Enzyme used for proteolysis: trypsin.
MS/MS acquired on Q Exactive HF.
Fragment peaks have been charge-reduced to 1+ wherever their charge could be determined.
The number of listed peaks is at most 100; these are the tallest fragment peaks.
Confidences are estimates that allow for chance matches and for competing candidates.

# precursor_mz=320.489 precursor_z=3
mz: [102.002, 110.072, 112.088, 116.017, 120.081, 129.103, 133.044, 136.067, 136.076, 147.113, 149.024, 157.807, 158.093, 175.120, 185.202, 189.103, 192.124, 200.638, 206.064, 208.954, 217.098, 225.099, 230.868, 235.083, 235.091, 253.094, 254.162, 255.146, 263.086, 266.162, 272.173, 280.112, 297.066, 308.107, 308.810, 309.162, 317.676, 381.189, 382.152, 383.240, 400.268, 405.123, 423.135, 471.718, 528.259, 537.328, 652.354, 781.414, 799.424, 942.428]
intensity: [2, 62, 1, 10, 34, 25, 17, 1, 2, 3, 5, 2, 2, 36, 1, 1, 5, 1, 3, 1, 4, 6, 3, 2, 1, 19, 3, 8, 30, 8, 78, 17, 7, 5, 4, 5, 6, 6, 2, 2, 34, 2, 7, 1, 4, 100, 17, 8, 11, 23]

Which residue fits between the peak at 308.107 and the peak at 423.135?
Gap 115.028: aspartate (D), residue mass 115.027.

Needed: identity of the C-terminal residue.
R, arginine.

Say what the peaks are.
175.120 (y1+ +R); 272.173 (y2+ +P); 400.268 (y3+ +K); 200.638 (y3++); 537.328 (y4+ +H); 652.354 (y5+ +D); 799.424 (y6+ +F); 308.107 (b2+ +C[Carbamidomethyl]F); 423.135 (b3+ +D); 158.093 (y1-NH3+); 254.162 (y2-H2O+); 255.146 (y2-NH3+); 383.240 (y3-NH3+); 192.124 (y3-NH3++); 317.676 (y5-H2O++); 781.414 (y6-H2O+); 405.123 (b3-H2O+); 133.044 (a1+); 280.112 (a2+); 225.099 (internal DH-CO); 253.094 (internal DH); 266.162 (internal HK); 381.189 (internal DHK); 528.259 (internal FDHK); 110.072 (immonium H); 112.088 (immonium R-NH3); 120.081 (immonium F)

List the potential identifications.
C[Carbamidomethyl]FDHKPR - near certain, 99%